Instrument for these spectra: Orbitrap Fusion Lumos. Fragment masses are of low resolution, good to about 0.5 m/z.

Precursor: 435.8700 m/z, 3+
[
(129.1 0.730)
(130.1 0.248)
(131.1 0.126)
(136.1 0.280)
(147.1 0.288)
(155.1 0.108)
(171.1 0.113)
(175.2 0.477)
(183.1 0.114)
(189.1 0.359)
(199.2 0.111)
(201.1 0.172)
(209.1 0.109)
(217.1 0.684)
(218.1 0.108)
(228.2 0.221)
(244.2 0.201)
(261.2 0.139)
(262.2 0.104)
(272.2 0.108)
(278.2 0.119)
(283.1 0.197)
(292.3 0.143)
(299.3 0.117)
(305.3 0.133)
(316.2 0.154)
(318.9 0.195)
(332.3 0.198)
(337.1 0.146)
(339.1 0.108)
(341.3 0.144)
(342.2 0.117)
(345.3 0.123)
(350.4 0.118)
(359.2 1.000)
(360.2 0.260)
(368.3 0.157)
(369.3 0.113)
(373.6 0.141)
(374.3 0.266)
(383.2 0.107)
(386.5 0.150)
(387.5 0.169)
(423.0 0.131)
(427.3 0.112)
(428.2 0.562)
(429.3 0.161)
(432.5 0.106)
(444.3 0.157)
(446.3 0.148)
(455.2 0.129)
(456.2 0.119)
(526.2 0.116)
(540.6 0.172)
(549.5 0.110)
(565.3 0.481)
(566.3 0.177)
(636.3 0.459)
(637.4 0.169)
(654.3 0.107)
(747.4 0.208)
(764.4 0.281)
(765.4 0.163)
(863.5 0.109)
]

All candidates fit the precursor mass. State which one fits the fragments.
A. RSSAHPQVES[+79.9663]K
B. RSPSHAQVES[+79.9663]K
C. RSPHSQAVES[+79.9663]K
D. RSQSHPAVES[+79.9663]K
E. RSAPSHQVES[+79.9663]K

Answer: B, RSPSHAQVES[+79.9663]K. Matched fragment ions of the b and y series: 9 for A, 13 for B, 10 for C, 6 for D and 8 for E.

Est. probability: 95%
Matched peaks: {"y1": 147.1, "b2": 244.2, "b3^2": 171.1, "b4": 428.2, "b5": 565.3, "b5^2": 283.1, "b5^3": 189.1, "b6": 636.3, "b6^2": 318.9, "b7": 764.4, "b8": 863.5, "b8^2": 432.5, "y3-H3PO4": 345.3, "y4-H3PO4": 444.3, "a1 or y1-H2O": 129.1, "b4 M+1": 429.3, "b5 M+1": 566.3, "b6 M+1": 637.4, "b7 M+1": 765.4}